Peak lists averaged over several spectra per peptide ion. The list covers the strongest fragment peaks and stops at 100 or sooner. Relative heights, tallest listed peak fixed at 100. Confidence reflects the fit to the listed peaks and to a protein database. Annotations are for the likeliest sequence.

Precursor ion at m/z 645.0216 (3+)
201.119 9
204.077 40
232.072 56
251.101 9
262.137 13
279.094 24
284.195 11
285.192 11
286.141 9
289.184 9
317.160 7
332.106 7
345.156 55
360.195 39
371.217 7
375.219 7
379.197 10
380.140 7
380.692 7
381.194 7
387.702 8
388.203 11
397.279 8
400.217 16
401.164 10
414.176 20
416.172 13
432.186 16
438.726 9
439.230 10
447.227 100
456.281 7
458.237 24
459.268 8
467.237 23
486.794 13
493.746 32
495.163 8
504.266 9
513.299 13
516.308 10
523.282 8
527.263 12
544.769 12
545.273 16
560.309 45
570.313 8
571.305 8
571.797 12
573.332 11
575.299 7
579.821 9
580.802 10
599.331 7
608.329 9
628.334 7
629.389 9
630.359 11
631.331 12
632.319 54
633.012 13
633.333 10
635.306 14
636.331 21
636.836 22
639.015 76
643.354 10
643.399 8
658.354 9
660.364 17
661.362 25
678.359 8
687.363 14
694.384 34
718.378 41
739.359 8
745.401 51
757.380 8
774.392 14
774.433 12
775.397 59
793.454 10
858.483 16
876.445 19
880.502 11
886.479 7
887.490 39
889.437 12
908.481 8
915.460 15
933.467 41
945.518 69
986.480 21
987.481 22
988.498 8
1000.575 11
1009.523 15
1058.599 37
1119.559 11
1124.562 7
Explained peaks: 360.20 y_4+; 447.23 y_5+; 560.31 y_6+; 661.36 y_7+; 718.38 y_8+; 775.40 y_9+; 388.20 y_9++; 876.45 y_10+; 438.73 y_10++; 933.47 y_11+; 467.24 y_11++; 580.80 y_14++; 285.19 b_3+; 400.22 b_4+; 513.30 b_5+; 660.36 b_6+; 887.49 b_9+; 1000.58 b_10+; 579.82 b_12++; 608.33 b_13++; 687.36 b_15++; 757.38 y_9-H2O+; 379.20 y_9-H2O++; 915.46 y_11-H2O+; 458.24 y_11-H2O++; 571.80 y_14-H2O++; 571.31 b_12-NH3++; 599.33 b_13-H2O++; 628.33 b_14-NH3++; 678.36 b_15-H2O++; 639.02 precursor-H2O+++; 201.12 internal IS; 456.28 internal KVDI; 439.23 y_10++ isotope
Peptide: GKVDIFIGGIGTGGTISGAGR, probability 0.99
Monoisotopic mass: 1932.0429 Da

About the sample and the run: The sample material stems from Zea mays. Fragmentation: CID.